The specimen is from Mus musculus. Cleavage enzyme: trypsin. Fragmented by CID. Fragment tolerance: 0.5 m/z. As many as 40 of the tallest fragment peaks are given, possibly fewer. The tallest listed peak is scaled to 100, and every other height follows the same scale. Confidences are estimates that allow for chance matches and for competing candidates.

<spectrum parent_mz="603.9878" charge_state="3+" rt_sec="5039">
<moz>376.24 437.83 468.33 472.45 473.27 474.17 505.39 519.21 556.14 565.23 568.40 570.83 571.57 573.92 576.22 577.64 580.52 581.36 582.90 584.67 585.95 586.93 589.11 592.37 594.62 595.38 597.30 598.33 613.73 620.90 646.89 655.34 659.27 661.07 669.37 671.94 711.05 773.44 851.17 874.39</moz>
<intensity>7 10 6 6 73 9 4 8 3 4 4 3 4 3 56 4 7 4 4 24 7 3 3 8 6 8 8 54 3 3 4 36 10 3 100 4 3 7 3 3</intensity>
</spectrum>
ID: (tmt)-THWGYYNWPK(tmt)
Confidence: near certain, 99%
PTMs: a TMT 6/10/11-plex tag on the N-terminus and a TMT 6/10/11-plex tag on K10 | Formula: C83[13C]8H122N18[15N]2O19 | Theoretical neutral mass: 1808.9404 Da | Matched intensity: 67% | Bonds covered: 6 of 9 | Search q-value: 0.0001 | From protein: Proteasome activator complex subunit 4 (Psme4, Q5SSW2) | Protein positions: 1272-1281 | Measured neutral mass: 1808.942 Da
Fragment matches: 376.24 [y1] | 437.83 [b5²⁺] | 468.33 [b2] | 473.27 [y2] | 474.17 [y2 M+1] | 519.21 [b6²⁺] | 576.22 [b7²⁺] | 598.33 [parent-H2O³⁺] | 659.27 [y3] | 669.37 [b8²⁺] | 671.94 [y8²⁺] | 773.44 [y4] | 874.39 [b5]